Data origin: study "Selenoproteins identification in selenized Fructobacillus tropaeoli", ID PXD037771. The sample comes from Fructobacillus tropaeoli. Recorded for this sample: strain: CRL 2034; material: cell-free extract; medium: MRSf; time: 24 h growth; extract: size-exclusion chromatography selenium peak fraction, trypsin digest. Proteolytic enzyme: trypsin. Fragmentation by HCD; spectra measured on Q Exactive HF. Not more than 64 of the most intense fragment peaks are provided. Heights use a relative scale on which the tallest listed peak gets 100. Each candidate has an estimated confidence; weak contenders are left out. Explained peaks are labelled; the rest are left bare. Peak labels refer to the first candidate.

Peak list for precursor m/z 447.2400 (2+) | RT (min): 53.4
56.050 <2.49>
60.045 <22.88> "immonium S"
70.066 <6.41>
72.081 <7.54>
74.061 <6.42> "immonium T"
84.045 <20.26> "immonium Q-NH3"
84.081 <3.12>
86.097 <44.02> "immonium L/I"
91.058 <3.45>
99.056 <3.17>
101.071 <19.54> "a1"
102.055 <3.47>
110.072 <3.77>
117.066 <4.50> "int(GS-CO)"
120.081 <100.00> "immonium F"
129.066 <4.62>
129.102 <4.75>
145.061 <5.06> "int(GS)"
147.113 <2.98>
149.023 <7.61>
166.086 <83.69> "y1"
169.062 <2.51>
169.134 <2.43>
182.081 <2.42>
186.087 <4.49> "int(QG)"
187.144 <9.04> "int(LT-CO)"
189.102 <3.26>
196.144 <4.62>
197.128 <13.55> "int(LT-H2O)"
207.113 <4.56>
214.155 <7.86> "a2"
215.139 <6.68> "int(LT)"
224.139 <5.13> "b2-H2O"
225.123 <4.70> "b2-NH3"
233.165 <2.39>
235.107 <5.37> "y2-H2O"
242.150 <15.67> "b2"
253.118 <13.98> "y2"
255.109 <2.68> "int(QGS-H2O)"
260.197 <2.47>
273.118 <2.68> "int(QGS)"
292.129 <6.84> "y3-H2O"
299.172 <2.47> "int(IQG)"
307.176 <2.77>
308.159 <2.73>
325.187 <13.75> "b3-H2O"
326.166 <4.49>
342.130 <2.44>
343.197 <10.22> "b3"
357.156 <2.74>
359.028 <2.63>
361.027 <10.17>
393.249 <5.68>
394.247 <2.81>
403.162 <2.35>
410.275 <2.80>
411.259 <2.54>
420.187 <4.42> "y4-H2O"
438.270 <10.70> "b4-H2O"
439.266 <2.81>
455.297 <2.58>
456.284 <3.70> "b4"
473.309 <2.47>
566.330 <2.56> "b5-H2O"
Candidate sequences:
1. QLTIQGSF: 0.98
PTMs: none
Formula: C40H64N10O13
Error: +0.0 ppm
Bonds covered: 5 of 7
Organism: Fructobacillus tropaeoli
Measured neutral mass: 892.465 Da
Specificity: one end was not made by the enzyme
Order not fixed by the main ion series: Q1-L2, Q5-G6